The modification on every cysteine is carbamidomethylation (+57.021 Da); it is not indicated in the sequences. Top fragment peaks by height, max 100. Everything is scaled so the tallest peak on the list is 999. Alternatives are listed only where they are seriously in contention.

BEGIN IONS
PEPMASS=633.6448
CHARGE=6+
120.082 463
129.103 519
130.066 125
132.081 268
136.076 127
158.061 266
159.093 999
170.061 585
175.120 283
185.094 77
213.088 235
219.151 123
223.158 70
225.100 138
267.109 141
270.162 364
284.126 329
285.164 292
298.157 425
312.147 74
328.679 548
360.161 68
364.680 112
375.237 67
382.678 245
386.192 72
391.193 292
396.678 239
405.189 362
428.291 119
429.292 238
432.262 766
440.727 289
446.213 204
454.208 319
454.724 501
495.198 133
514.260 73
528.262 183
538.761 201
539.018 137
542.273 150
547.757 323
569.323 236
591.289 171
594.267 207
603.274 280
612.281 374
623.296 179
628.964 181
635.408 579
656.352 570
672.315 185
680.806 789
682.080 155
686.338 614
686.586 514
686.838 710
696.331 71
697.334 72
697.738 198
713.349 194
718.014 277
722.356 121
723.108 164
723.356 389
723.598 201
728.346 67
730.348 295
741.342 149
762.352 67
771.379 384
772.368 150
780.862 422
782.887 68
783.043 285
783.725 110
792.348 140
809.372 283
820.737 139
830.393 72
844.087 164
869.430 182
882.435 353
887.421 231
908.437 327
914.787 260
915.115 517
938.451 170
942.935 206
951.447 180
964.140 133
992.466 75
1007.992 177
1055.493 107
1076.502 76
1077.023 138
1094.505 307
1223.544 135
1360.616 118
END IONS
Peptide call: WKNENHVFPDAIGHHIQNVTVHEGEHDSHGSIR, 0.99
PTMs: none | Elemental formula: C165H242N54O51 | Intensity explained: 59% | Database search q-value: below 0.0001 | Measured neutral mass: 3795.825 Da | Order not fixed by the main ion series: W1-N5, A11-H14, G24-H26, S31-I32
Identified fragments: 175.120 -> y1 | 375.237 -> y3 | 432.262 -> y4 | 569.323 -> y5 | 285.164 -> y5^2 | 656.352 -> y6 | 328.679 -> y6^2 | 771.379 -> y7 | 386.192 -> y7^2 | 1094.505 -> y10 | 547.757 -> y10^2 | 1223.544 -> y11 | 612.281 -> y11^2 | 1360.616 -> y12 | 680.806 -> y12^2 | 454.208 -> y12^3 | 730.348 -> y13^2 | 780.862 -> y14^2 | 830.393 -> y15^2 | 887.421 -> y16^2 | 951.447 -> y17^2 | 1007.992 -> y18^2 | 1076.502 -> y19^2 | 718.014 -> y19^3 | 844.087 -> y23^3 | 882.435 -> y24^3 | 914.787 -> y25^3 | 672.315 -> b5 | 809.372 -> b6 | 405.189 -> b6^2 | 908.437 -> b7 | 454.724 -> b7^2 | 1055.493 -> b8 | 528.262 -> b8^2 | 713.349 -> b18^3 | 603.274 -> y11-18^2 | 942.935 -> y17-17^2 | 298.157 -> b2-17 | 792.348 -> b6-17 | 396.678 -> b6-17^2 | 446.213 -> b7-17^2 | 185.094 -> PD-28 internal | 213.088 -> PD internal | 225.100 -> SH internal | 267.109 -> HE internal | 284.126 -> PDA internal | 495.198 -> NENH internal | 591.289 -> PDAIGH internal | 120.082 -> imm(F) | 159.093 -> imm(W) | 915.115 -> y25^3 isotope

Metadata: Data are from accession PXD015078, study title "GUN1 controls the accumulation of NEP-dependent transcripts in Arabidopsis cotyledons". Taxonomy: Arabidopsis thaliana. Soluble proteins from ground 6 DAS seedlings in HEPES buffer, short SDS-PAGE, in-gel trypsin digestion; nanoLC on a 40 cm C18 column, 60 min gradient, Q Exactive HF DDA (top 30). Protease used: trypsin.